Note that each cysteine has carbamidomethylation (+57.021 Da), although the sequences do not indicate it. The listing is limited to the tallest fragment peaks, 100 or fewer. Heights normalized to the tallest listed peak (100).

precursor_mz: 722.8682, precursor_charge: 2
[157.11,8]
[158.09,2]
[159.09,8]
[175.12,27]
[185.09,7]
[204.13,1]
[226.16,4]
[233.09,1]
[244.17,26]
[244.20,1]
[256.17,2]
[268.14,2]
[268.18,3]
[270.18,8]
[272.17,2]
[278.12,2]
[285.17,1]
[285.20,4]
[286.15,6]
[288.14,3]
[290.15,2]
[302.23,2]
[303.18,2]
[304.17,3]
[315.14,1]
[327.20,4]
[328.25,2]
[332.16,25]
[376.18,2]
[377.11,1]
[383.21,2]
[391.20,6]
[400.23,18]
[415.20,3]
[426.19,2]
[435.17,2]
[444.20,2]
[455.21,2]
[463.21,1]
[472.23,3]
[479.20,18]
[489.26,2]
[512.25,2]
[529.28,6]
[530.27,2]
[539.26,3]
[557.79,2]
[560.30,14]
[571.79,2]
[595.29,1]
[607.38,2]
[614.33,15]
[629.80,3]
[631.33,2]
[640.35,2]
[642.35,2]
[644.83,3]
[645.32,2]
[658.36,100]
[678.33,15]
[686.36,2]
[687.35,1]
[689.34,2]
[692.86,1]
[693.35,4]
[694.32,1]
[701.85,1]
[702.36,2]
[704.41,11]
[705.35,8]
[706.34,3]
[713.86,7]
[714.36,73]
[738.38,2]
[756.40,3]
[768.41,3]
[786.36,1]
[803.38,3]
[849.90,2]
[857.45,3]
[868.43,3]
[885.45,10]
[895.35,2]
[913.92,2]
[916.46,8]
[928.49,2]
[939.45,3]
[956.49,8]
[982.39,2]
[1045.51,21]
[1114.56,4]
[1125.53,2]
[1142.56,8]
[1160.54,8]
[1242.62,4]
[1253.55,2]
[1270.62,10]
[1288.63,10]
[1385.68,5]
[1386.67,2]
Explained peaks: 175.12 [y1 +R], 303.18 [y2 +Q], 489.26 [y3 +W], 560.30 [y4 +A], 689.34 [y5 +E], 803.38 [y6 +N], 916.46 [y7 +L], 1045.51 [y8 +E], 1160.54 [y9 +D], 1288.63 [y10 +K], 285.20 [b2 +RK], 400.23 [b3 +D], 529.28 [b4 +E], 642.35 [b5 +L], 756.40 [b6 +N], 885.45 [b7 +E], 956.49 [b8 +A], 1142.56 [b9 +W], 571.79 [b9++], 1270.62 [b10 +Q], 157.11 [y1-H2O], 158.09 [y1-NH3], 285.17 [y2-H2O], 286.15 [y2-NH3], 472.23 [y3-NH3], 786.36 [y6-NH3], 268.18 [b2-NH3], 383.21 [b3-NH3], 512.25 [b4-NH3], 738.38 [b6-H2O], 868.43 [b7-NH3], 939.45 [b8-NH3], 1125.53 [b9-NH3], 857.45 [a7], 928.49 [a8], 1114.56 [a9], 1242.62 [a10], 713.86 [precursor-H2O++], 714.36 [precursor-NH3++], 159.09 [imm. W]
Likeliest peptide: RKDELNEAWQR
Estimated probability: 99%
Mods: none | Theoretical neutral mass: 1443.7219 Da | Precursor mass error: -0.0 ppm | Share of listed intensity explained: 47% | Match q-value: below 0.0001 | Measured neutral mass: 1443.722 Da

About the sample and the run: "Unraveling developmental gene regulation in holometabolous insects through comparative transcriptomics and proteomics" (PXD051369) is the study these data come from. Biological source: Bombyx mori. Recorded for this sample: material: whole animal; time: pupa, day 3 post-pupation; stage: pupa. Protein cleavage by trypsin. Measured on Orbitrap Exploris 480 (HCD).